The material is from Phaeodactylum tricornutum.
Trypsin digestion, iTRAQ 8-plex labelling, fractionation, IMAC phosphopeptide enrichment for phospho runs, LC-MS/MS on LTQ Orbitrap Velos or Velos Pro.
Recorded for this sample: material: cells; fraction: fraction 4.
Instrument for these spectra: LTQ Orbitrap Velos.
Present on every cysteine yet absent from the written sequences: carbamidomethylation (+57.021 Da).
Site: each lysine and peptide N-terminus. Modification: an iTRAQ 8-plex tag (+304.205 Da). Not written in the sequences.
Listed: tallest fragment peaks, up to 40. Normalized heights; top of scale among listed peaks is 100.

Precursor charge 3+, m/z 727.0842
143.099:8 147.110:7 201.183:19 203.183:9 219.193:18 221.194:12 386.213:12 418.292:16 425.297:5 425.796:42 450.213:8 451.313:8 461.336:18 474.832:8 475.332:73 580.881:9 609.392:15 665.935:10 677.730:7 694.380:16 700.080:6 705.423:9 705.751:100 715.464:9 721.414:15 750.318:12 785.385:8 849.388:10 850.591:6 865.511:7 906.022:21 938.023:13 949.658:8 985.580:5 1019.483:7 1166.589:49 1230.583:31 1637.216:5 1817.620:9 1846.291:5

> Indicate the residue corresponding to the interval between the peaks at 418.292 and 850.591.
The separation is 432.299, consistent with lysine (K) with an iTRAQ 8-plex tag at residue mass 432.300.

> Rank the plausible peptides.
1. LKVPNGIVNADQM[Oxidation]R (prob. 99%)

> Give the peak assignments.
y3-CH4SO at 386.213 | b1 at 418.292 | b2++ at 425.796 | y3 at 450.213 | b3++ at 475.332 | b5++ at 580.881 | b6++ at 609.392 | b7++ at 665.935 | precursor-CH4SO+++ at 705.751 | b8++ at 715.464 | precursor-NH3+++ at 721.414 | y6 at 750.318 | y7-CH4SO at 785.385 | y7 at 849.388 | b2 at 850.591 | b11++ at 865.511 | b3 at 949.658 | y9 at 1019.483 | y11-CH4SO at 1166.589 | y11 at 1230.583

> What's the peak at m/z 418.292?
The peak at m/z 418.292 belongs to b1, i.e. the first residue (L), charge 1+.